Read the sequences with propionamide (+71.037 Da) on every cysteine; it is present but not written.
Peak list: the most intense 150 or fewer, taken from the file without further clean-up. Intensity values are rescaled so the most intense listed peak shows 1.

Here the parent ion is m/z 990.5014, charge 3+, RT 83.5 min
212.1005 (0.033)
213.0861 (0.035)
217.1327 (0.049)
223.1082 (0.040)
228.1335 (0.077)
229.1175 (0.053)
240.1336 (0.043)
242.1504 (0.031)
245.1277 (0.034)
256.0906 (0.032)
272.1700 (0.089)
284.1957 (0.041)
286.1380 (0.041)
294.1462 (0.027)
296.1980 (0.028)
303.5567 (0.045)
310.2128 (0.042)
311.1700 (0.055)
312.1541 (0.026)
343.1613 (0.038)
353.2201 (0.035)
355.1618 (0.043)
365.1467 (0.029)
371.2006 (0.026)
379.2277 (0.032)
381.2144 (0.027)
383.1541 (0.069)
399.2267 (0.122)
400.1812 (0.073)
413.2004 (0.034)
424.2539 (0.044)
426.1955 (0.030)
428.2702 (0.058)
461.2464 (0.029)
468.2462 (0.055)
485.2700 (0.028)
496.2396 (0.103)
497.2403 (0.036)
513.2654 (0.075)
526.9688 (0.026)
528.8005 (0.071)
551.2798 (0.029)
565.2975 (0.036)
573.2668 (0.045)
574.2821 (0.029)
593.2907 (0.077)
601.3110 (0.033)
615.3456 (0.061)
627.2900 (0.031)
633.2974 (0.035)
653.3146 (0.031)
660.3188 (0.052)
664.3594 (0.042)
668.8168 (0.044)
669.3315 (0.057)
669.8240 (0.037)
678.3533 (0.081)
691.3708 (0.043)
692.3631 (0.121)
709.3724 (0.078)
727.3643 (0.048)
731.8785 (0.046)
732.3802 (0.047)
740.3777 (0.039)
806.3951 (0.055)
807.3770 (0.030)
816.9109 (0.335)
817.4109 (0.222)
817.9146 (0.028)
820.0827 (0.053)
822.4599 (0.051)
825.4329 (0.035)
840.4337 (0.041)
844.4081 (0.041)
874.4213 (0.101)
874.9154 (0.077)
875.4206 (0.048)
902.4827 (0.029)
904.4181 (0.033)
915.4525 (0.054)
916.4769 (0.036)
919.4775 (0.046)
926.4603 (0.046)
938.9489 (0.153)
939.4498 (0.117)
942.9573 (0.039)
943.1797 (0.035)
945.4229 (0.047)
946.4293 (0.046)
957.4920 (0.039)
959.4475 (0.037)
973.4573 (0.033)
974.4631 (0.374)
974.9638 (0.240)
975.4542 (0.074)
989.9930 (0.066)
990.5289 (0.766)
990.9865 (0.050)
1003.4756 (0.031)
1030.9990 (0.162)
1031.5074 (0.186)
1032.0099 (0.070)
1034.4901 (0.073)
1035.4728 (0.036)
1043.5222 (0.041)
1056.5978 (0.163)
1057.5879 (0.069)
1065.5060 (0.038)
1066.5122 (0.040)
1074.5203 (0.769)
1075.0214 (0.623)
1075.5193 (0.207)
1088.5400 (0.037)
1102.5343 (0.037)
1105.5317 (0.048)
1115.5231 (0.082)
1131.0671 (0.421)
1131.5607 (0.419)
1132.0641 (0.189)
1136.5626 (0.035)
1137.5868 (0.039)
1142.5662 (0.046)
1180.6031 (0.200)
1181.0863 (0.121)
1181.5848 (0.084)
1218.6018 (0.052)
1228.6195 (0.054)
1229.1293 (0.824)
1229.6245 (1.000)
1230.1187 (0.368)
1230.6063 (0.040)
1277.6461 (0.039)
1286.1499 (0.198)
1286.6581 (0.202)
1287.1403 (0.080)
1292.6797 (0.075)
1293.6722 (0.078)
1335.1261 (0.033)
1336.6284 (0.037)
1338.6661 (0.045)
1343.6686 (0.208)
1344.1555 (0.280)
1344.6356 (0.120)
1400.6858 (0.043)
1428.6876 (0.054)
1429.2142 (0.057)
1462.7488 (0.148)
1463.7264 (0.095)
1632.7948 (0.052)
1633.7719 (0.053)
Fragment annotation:
m/z 212.1005: internal NP
m/z 229.1175: internal ID
m/z 272.1700: y2
m/z 284.1957: b3
m/z 286.1380: internal GID
m/z 310.2128: internal PVL
m/z 311.1700: internal NPV
m/z 343.1613: internal IDN
m/z 381.2144: b4-18
m/z 399.2267: b4
m/z 400.1812: internal GIDN
m/z 413.2004: internal PSDI
m/z 424.2539: internal NPVL
m/z 426.1955: internal DNPV
m/z 428.2702: y3
m/z 485.2700: a5
m/z 496.2396: b5-17
m/z 497.2403: b5-17 13C
m/z 513.2654: b5
m/z 528.8005: y8^2+
m/z 593.2907: b6-17
m/z 678.3533: y11^2+
m/z 691.3708: b7-18
m/z 692.3631: b7-17
m/z 816.9109: y13^2+
m/z 817.4109: y13^2+ 13C
m/z 817.9146: y13^2+ 13C2
m/z 822.4599: b8
m/z 874.4213: y14^2+
m/z 874.9154: y14^2+ 13C
m/z 875.4206: y14^2+ 13C2
m/z 938.9489: y15^2+
m/z 939.4498: y15^2+ 13C
m/z 974.4631: y16^2+
m/z 974.9638: y16^2+ 13C
m/z 1030.9990: y17^2+
m/z 1031.5074: y17^2+ 13C
m/z 1032.0099: y17^2+ 13C2
m/z 1056.5978: y8
m/z 1065.5060: y18-18^2+
m/z 1074.5203: y18^2+
m/z 1075.0214: y18^2+ 13C
m/z 1075.5193: y18^2+ 13C2
m/z 1131.0671: y19^2+
m/z 1131.5607: y19^2+ 13C
m/z 1132.0641: y19^2+ 13C2
m/z 1180.6031: y20^2+
m/z 1229.1293: y21^2+
m/z 1229.6245: y21^2+ 13C
m/z 1230.1187: y21^2+ 13C2
m/z 1277.6461: y22-17^2+
m/z 1286.1499: y22^2+
m/z 1286.6581: y22^2+ 13C
m/z 1335.1261: y23-17^2+
m/z 1338.6661: y11-17
m/z 1343.6686: y23^2+
m/z 1428.6876: y25^2+
m/z 1632.7948: y13
Candidates:
  LGIDNPVLSLAEDYNPSDIWSLERPR [99%]
Modifications: none
Explained intensity: 64%
Organism: Bos taurus

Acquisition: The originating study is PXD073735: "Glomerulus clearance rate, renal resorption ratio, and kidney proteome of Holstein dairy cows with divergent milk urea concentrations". The biological source of the sample is Bos taurus. Experimental condition: strain: German Holstein; material: kidney cortex and medulla; medium: total mixed ration, 15% crude protein. Enzyme: trypsin. For these measurements the instrument was Q Exactive HF.